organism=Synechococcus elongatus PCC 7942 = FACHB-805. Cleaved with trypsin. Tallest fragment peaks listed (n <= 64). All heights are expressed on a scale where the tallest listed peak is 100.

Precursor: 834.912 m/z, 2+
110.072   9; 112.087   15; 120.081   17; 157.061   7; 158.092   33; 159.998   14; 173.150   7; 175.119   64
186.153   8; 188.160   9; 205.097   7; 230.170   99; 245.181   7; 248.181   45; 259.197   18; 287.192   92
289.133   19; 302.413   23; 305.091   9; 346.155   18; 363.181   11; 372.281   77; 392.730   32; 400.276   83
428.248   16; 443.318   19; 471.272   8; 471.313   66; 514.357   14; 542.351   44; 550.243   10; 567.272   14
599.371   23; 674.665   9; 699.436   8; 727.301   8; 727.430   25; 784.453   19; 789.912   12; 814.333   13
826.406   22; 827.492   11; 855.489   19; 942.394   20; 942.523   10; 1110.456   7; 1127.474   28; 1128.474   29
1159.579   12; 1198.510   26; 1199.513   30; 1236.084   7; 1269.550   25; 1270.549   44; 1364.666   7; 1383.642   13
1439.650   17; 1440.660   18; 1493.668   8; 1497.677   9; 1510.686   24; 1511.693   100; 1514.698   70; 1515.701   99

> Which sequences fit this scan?
[TMT6plex]-GIAAGQGASC[Carbamidomethyl]GFGMR
How sure: 99%

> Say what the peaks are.
175.119 is y1+, 363.181 is y3+, 567.272 is y5+, 727.301 is y6+, 814.333 is y7+, 942.394 is y9+, 1127.474 is y11+, 1198.510 is y12+, 1269.550 is y13+, 287.192 is b1+, 400.276 is b2+, 471.313 is b3+, 542.351 is b4+, 599.371 is b5+, 727.430 is b6+, 784.453 is b7+, 855.489 is b8+, 942.523 is b9+, 1159.579 is b11+, 158.092 is y1-NH3+, 289.133 is y2-NH3+, 346.155 is y3-NH3+, 550.243 is y5-NH3+, 1110.456 is y11-NH3+, 259.197 is a1+, 372.281 is a2+, 443.318 is a3+, 514.357 is a4+, 699.436 is a6+, 827.492 is a8+, 826.406 is parent-NH3++, 205.097 is internal-GF, 305.091 is internal-SC[Carbamidomethyl]G, 112.087 is imm(R-NH3), 120.081 is imm(F), 230.170 is whole tag, 1128.474 is y11+ 13C, 1199.513 is y12+ 13C

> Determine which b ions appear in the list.
b1, b2, b3, b4, b5, b6, b7, b8, b9 and b11.

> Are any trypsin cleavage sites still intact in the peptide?
No, none.